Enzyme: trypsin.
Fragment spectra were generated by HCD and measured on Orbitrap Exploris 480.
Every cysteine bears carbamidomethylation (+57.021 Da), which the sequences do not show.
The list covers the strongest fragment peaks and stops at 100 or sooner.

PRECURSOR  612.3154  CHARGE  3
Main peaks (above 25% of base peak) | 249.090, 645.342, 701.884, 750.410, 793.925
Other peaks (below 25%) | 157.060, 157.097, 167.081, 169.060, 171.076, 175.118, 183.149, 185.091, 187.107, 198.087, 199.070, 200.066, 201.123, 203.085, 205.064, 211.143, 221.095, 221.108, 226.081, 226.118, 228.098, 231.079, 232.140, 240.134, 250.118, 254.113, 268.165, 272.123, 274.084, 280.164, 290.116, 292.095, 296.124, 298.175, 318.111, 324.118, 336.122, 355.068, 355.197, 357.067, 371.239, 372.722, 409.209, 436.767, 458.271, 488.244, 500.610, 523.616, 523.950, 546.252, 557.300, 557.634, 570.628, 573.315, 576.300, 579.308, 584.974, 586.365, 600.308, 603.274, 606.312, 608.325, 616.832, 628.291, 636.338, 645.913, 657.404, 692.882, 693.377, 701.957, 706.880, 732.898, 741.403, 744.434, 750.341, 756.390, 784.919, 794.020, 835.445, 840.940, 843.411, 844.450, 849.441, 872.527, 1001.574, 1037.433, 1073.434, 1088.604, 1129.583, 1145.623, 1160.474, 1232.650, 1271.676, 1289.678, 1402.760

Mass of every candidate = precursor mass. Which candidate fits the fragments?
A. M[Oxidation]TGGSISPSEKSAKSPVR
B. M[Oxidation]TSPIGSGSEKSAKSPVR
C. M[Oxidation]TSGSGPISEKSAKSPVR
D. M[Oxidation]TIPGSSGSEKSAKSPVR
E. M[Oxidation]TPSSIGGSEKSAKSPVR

M[Oxidation]TSPIGSGSEKSAKSPVR, option B. The matched b and y ions number 15 for A, 26 for B, 17 for C, 20 for D and 19 for E.

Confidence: 0.99
What each peak is:
mz,ion
175.12,y1+
183.15,int(PI-CO)
185.09,b2-CH4SO+
211.14,int(PI)
221.10,a2+
231.08,b2-H2O+
249.09,b2+
268.17,int(PIG)
272.12,b3-CH4SO+
280.16,int(SPI-H2O)
298.18,int(SPI)
318.11,b3-H2O+
336.12,b3+
355.20,int(SPIG)
371.24,y3+
372.72,y7++
436.77,y8++
458.27,y4+
500.61,y15+++
546.25,b5+
573.32,y11++
586.37,y5+
603.27,b6+
606.31,parent-H2O+++
616.83,y12++
636.34,y13-H2O++
645.34,y13++
657.40,y6+
692.88,y14-H2O++
693.38,y14-NH3++
701.88,y14++
741.40,y15-H2O++
744.43,y7+
750.41,y15++
784.92,y16-H2O++
793.93,y16++
835.45,y17-H2O++
844.45,y17++
872.53,y8+
1001.57,y9+
1088.60,y10+
1145.62,y11+
1232.65,y12+
1271.68,y13-H2O+
1289.68,y13+
1402.76,y14+